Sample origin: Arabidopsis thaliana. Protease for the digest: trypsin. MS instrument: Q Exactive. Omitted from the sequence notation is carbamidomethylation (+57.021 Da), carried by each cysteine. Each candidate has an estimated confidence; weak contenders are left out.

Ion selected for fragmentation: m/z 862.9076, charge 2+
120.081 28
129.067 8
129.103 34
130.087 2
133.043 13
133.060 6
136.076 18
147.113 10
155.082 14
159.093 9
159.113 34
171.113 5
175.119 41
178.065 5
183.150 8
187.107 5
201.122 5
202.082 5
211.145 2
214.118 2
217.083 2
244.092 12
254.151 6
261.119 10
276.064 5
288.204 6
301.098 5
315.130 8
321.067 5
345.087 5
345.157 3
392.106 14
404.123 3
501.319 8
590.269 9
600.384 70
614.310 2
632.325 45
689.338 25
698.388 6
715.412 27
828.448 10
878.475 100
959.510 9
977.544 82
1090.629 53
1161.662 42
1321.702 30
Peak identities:
175.119 y1 +R
288.204 y2 +L
501.319 y4 +NV
600.384 y5 +V
715.412 y6 +D
878.475 y7 +Y
977.544 y8 +V
1090.629 y9 +L
1161.662 y10 +A
1321.702 y11 +C
129.067 b2 +GA
244.092 b3 +D
404.123 b4 +C
698.388 y6-NH3
214.118 VN internal
276.064 DC internal
321.067 CC internal
345.157 CAL internal
392.106 CCA internal
133.043 C(cam) immonium
136.076 Y immonium
Putative peptide: GADCCALVYDVNVLR
ID confidence: 0.99
Mods: only the fixed ones | Chemical formula: C72H117N21O24S2 | Theoretical neutral mass: 1723.8022 Da | Mass error: -0.9 ppm | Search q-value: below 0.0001 | Observed mass: 1723.801 Da | Order taken from the database: G1-A2, N12-V13